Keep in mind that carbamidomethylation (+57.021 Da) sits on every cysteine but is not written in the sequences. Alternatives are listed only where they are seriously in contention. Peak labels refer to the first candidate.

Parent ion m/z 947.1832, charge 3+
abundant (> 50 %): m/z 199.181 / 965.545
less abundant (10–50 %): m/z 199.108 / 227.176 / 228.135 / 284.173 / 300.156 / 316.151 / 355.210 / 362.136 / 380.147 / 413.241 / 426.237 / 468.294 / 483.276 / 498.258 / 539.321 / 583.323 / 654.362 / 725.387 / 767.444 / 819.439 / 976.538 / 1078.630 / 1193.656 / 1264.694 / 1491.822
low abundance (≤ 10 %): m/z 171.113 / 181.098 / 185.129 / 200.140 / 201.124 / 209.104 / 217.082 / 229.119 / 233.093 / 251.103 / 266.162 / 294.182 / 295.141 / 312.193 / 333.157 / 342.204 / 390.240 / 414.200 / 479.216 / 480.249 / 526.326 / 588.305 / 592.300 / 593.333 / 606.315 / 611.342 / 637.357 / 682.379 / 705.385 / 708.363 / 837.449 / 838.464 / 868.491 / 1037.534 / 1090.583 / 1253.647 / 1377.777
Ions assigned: 284.173 y2 +HK, 355.210 y3 +A, 468.294 y4 +I, 583.323 y5 +D, 654.362 y6 +A, 767.444 y7 +L, 868.491 y8 +T, 965.545 y9 +P, 483.276 y9(2+), 1078.630 y10 +I, 1193.656 y11 +D, 1264.694 y12 +A, 1377.777 y13 +I, 1491.822 y14 +N, 227.176 b2 +LI, 390.240 b3 +Y, 606.315 b5 +SE, 705.385 b6 +V, 1037.534 b9 +FAN, 266.162 y2-18, 426.237 y8-17(2+), 588.305 b5-18, 199.181 a2, 171.113 PT-28 internal, 181.098 PT-18 internal, 199.108 PT internal, 200.140 LN-28 internal, 201.124 EV-28 internal, 209.104 AH internal, 217.082 SE internal, 228.135 LN internal, 229.119 EV internal, 233.093 YS-18 internal, 251.103 YS internal, 294.182 PTL-18 internal, 300.156 IAD internal, 312.193 PTL internal, 316.151 SEV internal, 333.157 FAN internal, 362.136 YSE-18 internal, 380.147 YSE internal, 414.200 NIAD internal, 479.216 YSEV internal, 498.258 PTLAD internal, 539.321 PTLNI internal, 611.342 PTLADI internal
Best candidate: LIYSEVFANPTLNIADIPTLADIAHK, 99%
Formula: C131H207N31O39; Theoretical neutral mass: 2838.5167 Da; Matched intensity: 82%; Backbone bonds with an ion: 18 of 25; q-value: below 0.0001; Protein: Cys/Met metabolism PLP-dependent enzyme (HMPREF0397_2021, D5RFN6); Residues: 149-174; Neutral mass: 2838.528 Da; Residues whose order the peaks leave open: S4-E5, F7-N9, P10-L12, H25-K26
Further peaks fit a co-eluting peptide: IAIDLIYNPLETEFLK (2+), giving 185.129 b2, 413.241 b4, 526.326 b5, 637.357 y5, 976.538 y8, 1090.583 y9, 1253.647 y10

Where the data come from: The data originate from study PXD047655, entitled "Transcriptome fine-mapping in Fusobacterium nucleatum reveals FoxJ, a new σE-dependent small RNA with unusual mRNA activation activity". The sample was taken from Fusobacterium nucleatum subsp. nucleatum ATCC 23726. Gel band excision with in-gel trypsin digestion, or reduction/alkylation, acetone precipitation, Lys-C/trypsin digestion of total protein; nanoLC-MS/MS on Orbitrap Fusion ETD with EASY-nLC 1000; MaxQuant label-free quantification. Recorded for this sample: strain: ATCC 23726; material: cells; genome: NZ_CP028109.1. Protease: trypsin. Tandem mass spectra were obtained on Orbitrap Fusion by means of HCD fragmentation.